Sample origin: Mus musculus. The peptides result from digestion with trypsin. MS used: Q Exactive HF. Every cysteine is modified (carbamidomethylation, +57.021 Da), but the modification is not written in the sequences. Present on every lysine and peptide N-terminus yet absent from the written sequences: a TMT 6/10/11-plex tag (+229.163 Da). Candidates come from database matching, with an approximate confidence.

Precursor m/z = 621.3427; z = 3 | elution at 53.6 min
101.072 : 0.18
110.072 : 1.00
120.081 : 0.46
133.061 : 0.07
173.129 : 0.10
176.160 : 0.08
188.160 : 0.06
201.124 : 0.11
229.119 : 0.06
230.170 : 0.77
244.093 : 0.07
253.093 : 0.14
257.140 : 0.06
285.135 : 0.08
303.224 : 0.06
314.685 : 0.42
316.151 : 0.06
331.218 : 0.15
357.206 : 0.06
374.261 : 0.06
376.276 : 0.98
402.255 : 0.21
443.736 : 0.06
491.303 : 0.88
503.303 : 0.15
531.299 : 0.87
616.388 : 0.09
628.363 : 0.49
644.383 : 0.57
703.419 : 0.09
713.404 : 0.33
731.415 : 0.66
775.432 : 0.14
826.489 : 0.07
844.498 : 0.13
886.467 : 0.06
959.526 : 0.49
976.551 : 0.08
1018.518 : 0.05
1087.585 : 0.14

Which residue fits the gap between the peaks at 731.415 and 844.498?
The interval measures 113.083 and matches leucine or isoleucine (L/I), residue mass 113.084.

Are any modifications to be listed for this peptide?
No modification to report.

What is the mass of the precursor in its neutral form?
1861.006 Da, which is the difference m/z − 1.00728 multiplied by 3.

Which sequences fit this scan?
{"TAELSLDQFHDK": "99%"}

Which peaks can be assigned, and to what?
101.07 Imm-Q
110.07 Imm-H
120.08 Imm-F
173.13 int(LS-CO)
201.12 int(LS)
229.12 int(LD)
230.17 cleaved tag
244.09 int(DQ)
253.09 int(HD)
257.14 int(FH-CO)
285.14 int(FH)
303.22 a1
314.69 y3^2
316.15 int(SLD)
331.22 b1
374.26 a2
376.28 y1
402.26 b2
443.74 y5-NH3^2
491.30 y2
503.30 a3
531.30 b3
616.39 a4
628.36 y3
644.38 b4
703.42 a5
713.40 b5-H2O
731.42 b5
775.43 y4
826.49 b6-H2O
844.50 b6
886.47 y5-NH3
959.53 b7
1018.52 y6
1087.59 b8